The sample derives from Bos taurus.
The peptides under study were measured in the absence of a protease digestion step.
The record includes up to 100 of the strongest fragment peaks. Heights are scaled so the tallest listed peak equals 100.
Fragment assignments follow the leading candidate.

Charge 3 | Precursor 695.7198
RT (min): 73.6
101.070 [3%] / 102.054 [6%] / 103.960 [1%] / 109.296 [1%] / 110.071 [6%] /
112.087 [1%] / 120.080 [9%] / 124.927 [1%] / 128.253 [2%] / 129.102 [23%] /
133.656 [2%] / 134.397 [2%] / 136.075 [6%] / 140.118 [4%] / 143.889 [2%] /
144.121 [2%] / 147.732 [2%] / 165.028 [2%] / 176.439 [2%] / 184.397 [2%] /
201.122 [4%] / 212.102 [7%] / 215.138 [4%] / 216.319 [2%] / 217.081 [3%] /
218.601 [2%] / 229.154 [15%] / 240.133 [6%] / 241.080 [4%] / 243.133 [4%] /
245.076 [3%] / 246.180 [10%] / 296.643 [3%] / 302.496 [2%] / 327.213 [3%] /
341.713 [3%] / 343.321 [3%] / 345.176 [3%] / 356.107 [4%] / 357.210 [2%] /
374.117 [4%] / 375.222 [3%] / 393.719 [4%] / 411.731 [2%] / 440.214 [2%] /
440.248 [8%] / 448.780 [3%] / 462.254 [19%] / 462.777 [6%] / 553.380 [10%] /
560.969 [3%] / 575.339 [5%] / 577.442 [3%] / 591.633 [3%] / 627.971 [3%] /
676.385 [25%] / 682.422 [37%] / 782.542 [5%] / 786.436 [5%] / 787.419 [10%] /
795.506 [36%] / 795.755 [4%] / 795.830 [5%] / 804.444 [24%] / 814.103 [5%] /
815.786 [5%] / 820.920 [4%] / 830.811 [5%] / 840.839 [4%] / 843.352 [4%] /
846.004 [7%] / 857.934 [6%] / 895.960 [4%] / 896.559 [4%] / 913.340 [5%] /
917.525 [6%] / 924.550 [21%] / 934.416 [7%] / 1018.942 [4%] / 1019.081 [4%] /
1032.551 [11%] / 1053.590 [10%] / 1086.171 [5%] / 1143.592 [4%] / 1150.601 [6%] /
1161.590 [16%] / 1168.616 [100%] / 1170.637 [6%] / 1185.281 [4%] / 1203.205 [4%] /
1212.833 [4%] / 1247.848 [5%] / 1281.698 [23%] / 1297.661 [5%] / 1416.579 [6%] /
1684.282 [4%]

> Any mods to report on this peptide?
Nope.

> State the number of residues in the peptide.
A total of 18 residues.

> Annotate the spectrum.
246.180 (y2); 375.222 (y3); 462.254 (y4); 575.339 (y5); 676.385 (y6); 804.444 (y7); 917.525 (y8); 1032.551 (y9); 1161.590 (y10); 327.213 (b3); 553.380 (b5); 682.422 (b6); 341.713 (b6^2); 795.506 (b7); 924.550 (b8); 462.777 (b8^2); 1053.590 (b9); 1168.616 (b10); 1281.698 (b11); 229.154 (y2-17); 357.210 (y3-18); 786.436 (y7-18); 787.419 (y7-17); 393.719 (y7-18^2); 1143.592 (y10-18); 1150.601 (b10-18); 896.559 (a8); 201.122 (internal-IS); 215.138 (internal-TI); 217.081 (internal-SE); 243.133 (internal-LE); 245.076 (internal-ED); 345.176 (internal-SEK); 356.107 (internal-EED-18); 374.117 (internal-EED); 101.070 (imm. Q); 102.054 (imm. E); 112.087 (imm. R-17)

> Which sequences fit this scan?
VARILELEEDIQTISEKV - firm, 99%

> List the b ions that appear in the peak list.
b3, b5, b6, b7, b8, b9, b10 and b11.

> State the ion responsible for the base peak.
Ion: b10. m/z: 1168.616. Corresponds to the first 10 residues (VARILELEED), charge 1+.

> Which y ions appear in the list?
y2, y3, y4, y5, y6, y7, y8, y9 and y10.